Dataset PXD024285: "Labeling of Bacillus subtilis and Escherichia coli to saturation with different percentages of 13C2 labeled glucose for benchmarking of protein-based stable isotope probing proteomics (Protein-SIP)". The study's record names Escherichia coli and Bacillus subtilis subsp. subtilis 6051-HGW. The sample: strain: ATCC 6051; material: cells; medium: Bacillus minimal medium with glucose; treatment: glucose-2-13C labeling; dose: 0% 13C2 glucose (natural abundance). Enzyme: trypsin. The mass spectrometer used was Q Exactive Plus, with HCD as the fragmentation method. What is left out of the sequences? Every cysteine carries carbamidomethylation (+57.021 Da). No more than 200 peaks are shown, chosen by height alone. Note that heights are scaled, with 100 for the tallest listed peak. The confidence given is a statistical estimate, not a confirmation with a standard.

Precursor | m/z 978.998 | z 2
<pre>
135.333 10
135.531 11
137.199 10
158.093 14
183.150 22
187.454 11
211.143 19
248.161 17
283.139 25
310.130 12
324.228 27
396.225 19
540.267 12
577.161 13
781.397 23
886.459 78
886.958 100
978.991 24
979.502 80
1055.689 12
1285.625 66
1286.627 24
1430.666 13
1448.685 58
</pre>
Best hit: NAPLLYTNSDKLSYETK (probable, 90%)
Chemical formula: C87H137N21O30; Bond coverage: 7 of 16; Neutral mass: 1955.981 Da; Order not fixed by the main ion series: N1-A2, T7-S13, Y14-E15, T16-K17
Peak labels:
158.09,a2
183.15,int PL-CO
211.14,int PL
248.16,y2
283.14,b3
324.23,int PLL
396.23,b4
540.27,y4
781.40,y13++
886.46,y15++
886.96,y15++ isotope
1285.63,y11
1286.63,y11 isotope
1430.67,y12-H2O
1448.69,y12